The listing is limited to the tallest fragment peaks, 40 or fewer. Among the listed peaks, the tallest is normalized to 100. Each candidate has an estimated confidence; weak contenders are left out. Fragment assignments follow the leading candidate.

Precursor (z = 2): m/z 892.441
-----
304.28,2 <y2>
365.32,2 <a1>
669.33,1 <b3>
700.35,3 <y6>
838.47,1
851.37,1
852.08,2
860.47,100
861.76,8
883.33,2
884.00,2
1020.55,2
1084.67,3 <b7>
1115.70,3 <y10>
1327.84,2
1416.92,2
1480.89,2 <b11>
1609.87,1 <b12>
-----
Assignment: (+229.16)-YM(+15.99)ETNSLPVAEER
Probability correct: 0.90
Not ruled out: none found
Modifications: a TMT 6/10/11-plex tag on the N-terminus and oxidation on M2 | Theoretical neutral mass: 1782.8661 Da | Bond coverage: 4 of 12 | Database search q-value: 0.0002 | From protein: Cytosolic iron-sulfur protein assembly protein CIAO1 homolog (PAPYR_1294, A0ABQ8USK4) | Position in protein: 536-548 | Organism: Paratrimastix pyriformis | Precursor neutral mass: 1782.867 Da | Residues the ladder does not order: Y1-E3, T4-L7, P8-E11

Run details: Sample from Paratrimastix pyriformis. Experimental condition: material: cells; tmt channels: differential centrifugation subcellular fractions (LOPIT). The digesting enzyme was trypsin. Acquired on Orbitrap Fusion with CID. Fragment tolerance: 0.5 m/z.